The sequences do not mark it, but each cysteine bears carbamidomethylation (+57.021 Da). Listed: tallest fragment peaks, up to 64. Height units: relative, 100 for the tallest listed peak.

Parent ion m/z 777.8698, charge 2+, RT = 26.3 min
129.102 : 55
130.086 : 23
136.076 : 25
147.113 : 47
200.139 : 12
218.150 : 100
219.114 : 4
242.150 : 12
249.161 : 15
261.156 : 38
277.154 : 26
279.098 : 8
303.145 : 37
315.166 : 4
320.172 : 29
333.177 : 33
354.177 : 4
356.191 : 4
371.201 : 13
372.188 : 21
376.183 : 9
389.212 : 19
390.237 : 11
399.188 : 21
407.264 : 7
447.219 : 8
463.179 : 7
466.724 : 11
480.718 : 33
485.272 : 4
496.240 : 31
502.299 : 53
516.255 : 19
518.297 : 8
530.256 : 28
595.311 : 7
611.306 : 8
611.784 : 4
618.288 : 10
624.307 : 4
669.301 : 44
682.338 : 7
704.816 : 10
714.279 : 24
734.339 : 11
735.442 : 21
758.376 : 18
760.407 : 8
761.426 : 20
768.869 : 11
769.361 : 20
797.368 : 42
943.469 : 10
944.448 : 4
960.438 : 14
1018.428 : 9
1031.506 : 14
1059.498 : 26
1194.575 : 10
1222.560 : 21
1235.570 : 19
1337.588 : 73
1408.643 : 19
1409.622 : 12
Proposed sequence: YRPGHADYVYDAK
P(correct): 99%
Modified residues: none
Molecular formula: C71H99N19O21
Calculated mass: 1553.7263 Da
Matched intensity: 68%
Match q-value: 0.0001
Identified fragments: 218.150 = y2, 1337.588 = b11, 129.102 = y1-H2O, 147.113 = y1, 669.301 = b11^2, 797.368 = b7, 303.145 = b2-NH3, 480.718 = b8^2, 333.177 = y3, 496.240 = y4, 320.172 = b2, 530.256 = b9^2, 1059.498 = b9, 136.076 = immonium Y, 130.086 = y1-NH3, 399.188 = b7^2, 1222.560 = b10, 769.361 = precursor-NH3^2, 1408.643 = b12, 1235.570 = y11, 758.376 = y6, 960.438 = b8, 1031.506 = a9, 200.139 = y2-H2O, 768.869 = precursor-H2O^2, 618.288 = y11^2, 1194.575 = a10, 704.816 = b12^2, 279.098 = int(DY), 611.306 = b5, 682.338 = b6, 595.311 = y5, 611.784 = b10^2, 944.448 = y8, 315.166 = y3-H2O

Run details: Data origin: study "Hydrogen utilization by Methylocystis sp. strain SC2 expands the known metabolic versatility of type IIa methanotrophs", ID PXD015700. Organism(s): Methylocystis hydrogenophila. Digestion enzyme: trypsin. The peptides were measured on Q Exactive.